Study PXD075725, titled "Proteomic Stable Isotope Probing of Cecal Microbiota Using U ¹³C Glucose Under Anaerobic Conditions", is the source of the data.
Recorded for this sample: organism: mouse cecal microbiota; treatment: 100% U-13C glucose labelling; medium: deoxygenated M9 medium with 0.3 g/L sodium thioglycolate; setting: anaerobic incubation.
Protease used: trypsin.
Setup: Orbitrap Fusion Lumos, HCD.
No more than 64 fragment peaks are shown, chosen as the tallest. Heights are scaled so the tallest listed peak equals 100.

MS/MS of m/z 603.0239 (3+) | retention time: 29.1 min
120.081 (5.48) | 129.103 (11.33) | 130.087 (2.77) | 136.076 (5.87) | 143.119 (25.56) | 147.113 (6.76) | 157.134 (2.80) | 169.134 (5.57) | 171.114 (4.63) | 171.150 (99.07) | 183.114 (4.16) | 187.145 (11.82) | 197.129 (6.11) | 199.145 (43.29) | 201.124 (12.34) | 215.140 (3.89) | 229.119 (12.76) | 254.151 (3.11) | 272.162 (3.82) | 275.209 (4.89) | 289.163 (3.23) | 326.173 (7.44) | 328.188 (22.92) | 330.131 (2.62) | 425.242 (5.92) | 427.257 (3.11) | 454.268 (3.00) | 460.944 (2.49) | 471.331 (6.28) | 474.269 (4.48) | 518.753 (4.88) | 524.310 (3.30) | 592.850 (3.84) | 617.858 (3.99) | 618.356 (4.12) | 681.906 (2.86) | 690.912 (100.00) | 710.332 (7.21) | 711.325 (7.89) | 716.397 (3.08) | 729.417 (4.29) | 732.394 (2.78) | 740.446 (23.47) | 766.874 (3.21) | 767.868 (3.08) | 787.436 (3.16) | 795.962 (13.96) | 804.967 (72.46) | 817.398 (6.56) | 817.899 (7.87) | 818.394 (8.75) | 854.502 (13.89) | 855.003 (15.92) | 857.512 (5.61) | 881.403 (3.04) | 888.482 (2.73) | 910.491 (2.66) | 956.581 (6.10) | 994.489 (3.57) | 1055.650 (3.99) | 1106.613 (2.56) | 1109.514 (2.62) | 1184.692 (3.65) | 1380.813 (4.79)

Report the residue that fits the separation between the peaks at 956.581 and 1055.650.
The gap equals 99.069 and corresponds to valine (V), which has a residue mass of 99.068.

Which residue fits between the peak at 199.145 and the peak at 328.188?
They sit 129.043 apart, and that matches glutamate (E) (residue mass 129.043).

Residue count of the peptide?
Number of residues: 16.

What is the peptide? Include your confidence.
VVEVPVEVVKEEPVKK
Posterior probability: 99%

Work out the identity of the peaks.
690.912 = y12^2, 171.150 = a2, 804.967 = y14^2, 199.145 = b2, 740.446 = y13^2, 328.188 = b3, 855.003 = y15^2 M+1, 795.962 = y14-H2O^2, 854.502 = y15^2, 229.119 = internal VE, 201.124 = internal VE-CO, 129.103 = y1-H2O, 326.173 = internal EVP, 147.113 = y1, 471.331 = y4, 197.129 = internal VP, 956.581 = y8, 425.242 = internal VEVP, 857.512 = y7, 169.134 = internal VP-CO, 275.209 = y2, 1380.813 = y12, 729.417 = y6, 1055.650 = y9, 592.850 = y10^2, 1184.692 = y10, 524.310 = b5, 427.257 = b4, 454.268 = internal EPVK, 681.906 = y12-H2O^2, 130.087 = y1-NH3

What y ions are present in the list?
y1, y2, y4, y6, y7, y8, y9, y10, y12, y13, y14 and y15.

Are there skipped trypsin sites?
missed=2; after K10 and K15.